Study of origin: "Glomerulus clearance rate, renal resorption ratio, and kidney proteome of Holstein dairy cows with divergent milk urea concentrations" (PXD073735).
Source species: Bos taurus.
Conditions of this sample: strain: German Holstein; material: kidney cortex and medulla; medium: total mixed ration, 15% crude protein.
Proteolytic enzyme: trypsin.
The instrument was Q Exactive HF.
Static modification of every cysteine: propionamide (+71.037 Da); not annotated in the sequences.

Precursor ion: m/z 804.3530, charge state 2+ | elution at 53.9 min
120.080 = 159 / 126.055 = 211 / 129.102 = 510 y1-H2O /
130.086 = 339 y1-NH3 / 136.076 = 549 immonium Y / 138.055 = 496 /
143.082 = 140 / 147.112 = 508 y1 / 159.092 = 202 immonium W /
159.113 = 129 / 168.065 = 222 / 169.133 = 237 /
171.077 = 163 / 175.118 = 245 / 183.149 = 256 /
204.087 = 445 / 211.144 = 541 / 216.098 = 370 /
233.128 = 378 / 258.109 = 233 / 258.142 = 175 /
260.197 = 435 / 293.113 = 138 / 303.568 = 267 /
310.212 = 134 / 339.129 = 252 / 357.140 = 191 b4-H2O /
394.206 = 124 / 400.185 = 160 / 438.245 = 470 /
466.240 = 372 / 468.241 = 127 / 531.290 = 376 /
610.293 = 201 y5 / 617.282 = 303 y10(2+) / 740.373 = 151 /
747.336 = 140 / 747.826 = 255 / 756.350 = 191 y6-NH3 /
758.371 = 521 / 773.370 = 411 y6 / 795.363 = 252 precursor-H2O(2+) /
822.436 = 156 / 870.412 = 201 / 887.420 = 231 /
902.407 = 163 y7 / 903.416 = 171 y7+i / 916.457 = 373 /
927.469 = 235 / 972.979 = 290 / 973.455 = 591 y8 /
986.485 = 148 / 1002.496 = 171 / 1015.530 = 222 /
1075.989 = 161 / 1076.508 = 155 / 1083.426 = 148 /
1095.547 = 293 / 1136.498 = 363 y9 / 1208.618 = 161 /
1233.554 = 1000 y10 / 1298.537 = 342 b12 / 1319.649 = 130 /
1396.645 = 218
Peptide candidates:
- EGSTPYAEYGGWYK, probability 0.99
Mods: none; Molecular formula: C75H98N16O24; Monoisotopic mass: 1606.6940 Da; Precursor mass error: -1.6 ppm; Share of listed intensity explained: 35%; Bond coverage: 8 of 13